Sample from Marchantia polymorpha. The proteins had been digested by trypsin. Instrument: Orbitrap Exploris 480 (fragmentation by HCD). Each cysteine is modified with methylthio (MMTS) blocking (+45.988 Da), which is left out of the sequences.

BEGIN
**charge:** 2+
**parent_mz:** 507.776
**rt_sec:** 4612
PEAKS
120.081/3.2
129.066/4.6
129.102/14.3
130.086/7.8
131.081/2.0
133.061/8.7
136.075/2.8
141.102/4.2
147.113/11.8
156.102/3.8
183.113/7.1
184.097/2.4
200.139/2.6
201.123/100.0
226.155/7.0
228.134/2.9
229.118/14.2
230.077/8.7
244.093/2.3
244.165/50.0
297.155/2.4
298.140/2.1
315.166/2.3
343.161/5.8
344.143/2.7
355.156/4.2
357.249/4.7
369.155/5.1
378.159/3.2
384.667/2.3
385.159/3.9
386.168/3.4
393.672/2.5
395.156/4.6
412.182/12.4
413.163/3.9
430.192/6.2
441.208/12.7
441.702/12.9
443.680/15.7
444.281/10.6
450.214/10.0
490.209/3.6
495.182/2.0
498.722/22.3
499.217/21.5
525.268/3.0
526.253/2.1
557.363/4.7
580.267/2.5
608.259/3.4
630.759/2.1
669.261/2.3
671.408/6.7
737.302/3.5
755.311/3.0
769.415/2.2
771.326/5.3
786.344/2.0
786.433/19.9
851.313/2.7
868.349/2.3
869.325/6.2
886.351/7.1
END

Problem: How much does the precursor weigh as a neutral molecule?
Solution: 1013.537 Da, which is the difference m/z − 1.00728 multiplied by 2.

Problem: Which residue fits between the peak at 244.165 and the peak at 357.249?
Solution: The interval measures 113.084 and matches leucine or isoleucine (L/I), residue mass 113.084.

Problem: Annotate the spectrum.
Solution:
147.113	y1
244.165	y2
357.249	y3
444.281	y4
557.363	y5
671.408	y6
786.433	y7
229.118	b2
344.143	b3
129.102	y1-H2O
130.086	y1-NH3
226.155	y2-H2O
201.123	a2
200.139	NI-CO internal
228.134	NI internal
230.077	DN internal
297.155	NIS-H2O internal
315.166	NIS internal
343.161	LDN internal
430.192	DNIS internal

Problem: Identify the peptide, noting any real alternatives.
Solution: DLDNISLPK
Reliability: 0.99

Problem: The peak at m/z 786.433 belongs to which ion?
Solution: Peak m/z 786.433 -> y7: the last 7 residues (DNISLPK), charge 1+.